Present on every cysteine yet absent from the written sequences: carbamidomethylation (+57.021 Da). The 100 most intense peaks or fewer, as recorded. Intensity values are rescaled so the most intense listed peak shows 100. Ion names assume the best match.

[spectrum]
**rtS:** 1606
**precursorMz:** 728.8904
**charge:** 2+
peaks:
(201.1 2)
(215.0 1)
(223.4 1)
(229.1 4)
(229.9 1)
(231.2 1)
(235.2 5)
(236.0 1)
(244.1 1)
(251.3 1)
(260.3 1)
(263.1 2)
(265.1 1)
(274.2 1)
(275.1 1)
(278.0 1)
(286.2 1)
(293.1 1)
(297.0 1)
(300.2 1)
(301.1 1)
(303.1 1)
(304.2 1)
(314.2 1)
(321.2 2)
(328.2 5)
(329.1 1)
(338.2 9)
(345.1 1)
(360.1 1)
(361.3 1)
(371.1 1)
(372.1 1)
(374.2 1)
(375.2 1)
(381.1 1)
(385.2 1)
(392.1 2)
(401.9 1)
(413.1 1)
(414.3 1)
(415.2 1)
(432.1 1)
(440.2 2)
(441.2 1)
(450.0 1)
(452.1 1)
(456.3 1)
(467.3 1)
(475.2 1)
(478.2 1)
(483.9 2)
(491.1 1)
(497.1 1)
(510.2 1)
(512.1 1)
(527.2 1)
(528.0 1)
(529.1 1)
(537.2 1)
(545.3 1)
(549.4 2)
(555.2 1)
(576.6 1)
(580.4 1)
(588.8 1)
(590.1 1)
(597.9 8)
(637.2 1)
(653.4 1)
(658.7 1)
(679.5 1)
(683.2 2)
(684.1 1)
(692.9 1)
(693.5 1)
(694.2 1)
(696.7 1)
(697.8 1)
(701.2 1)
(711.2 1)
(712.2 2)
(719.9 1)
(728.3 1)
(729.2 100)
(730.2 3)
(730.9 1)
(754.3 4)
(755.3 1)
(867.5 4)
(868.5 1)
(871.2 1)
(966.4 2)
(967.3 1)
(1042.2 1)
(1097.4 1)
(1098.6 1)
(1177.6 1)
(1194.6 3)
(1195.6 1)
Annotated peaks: 303.1 = y2, 440.2 = y3, 555.2 = y4, 683.2 = y5, 754.3 = y6, 867.5 = y7, 966.4 = y8, 483.9 = y8^2, 1097.4 = y9, 549.4 = y9^2, 1194.6 = y10, 597.9 = y10^2, 263.1 = b2, 360.1 = b3, 491.1 = b4, 286.2 = y2-NH3, 1177.6 = y10-NH3, 588.8 = y10-H2O^2, 235.2 = a2, 719.9 = prec-H2O^2, 441.2 = y3 isotope, 684.1 = y5 isotope, 755.3 = y6 isotope, 868.5 = y7 isotope, 967.3 = y8 isotope, 1098.6 = y9 isotope, 1195.6 = y10 isotope
Ranking:
1. VYPMVIAQDHKR | very high
Molecular formula: C65H105N19O17S
Calculated monoisotopic mass: 1455.7657 Da
Mass error: +0.4 ppm
Cleavages seen: 9 of 11
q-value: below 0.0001
From protein: Phosphoribosylamine--glycine ligase (purD, P12039)
Order not fixed by the main ion series: V1-Y2, K11-R12

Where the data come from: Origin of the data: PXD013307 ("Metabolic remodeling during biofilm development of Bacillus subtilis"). The specimen is from Bacillus subtilis subsp. subtilis NCIB 3610 = ATCC 6051 = DSM 10. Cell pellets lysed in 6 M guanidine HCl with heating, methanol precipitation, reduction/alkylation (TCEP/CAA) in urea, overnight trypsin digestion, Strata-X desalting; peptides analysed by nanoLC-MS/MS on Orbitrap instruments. Sample conditions: strain: NCIB 3610; material: pellicle biofilm cells; time: 32 h. enzyme=trypsin. Fragmentation: HCD. MS2 resolution: low (0.5 m/z tolerance).